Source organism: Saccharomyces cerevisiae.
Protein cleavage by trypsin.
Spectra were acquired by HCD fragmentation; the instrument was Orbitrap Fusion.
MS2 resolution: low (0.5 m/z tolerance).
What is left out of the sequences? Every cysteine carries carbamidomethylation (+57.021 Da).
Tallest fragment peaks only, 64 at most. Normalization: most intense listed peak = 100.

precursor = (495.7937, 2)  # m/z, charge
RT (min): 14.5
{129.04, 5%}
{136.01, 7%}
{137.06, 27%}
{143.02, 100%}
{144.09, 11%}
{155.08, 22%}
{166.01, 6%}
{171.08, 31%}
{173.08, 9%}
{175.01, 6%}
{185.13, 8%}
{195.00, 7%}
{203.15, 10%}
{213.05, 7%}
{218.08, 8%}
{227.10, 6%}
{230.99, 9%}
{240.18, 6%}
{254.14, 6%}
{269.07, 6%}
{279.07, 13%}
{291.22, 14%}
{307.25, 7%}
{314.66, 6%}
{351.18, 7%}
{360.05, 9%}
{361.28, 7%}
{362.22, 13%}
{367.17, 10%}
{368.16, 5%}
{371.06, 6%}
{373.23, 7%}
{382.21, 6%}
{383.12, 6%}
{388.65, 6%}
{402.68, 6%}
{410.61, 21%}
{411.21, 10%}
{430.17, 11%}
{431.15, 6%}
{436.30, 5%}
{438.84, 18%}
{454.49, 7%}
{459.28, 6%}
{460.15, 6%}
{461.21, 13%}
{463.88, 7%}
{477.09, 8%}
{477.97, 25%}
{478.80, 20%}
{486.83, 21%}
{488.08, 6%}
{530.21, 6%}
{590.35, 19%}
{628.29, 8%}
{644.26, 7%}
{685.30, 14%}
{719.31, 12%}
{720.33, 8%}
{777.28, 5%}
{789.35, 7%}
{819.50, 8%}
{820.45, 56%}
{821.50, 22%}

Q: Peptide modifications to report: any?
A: Yes. Mods: a heavy SILAC label on K8 and a heavy SILAC label on K9.

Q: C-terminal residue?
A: K = lysine.

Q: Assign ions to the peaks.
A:
y1-H2O 137.06
a2 143.02
y1 155.08
b2 171.08
b3-H2O 254.14
y2 291.22
y3 362.22
y7^2+ 410.61
y4 461.21
parent-H2O^2+ 486.83
b5 530.21
y5 590.35
y6 719.31
y7 820.45
y7 isotope 821.50

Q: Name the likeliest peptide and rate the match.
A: GITEEVAK(+8.01)K(+8.01) - very high, 99%

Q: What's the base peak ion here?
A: Peak m/z 143.02 -> a2: the first 2 residues (GI), charge 1+, minus CO.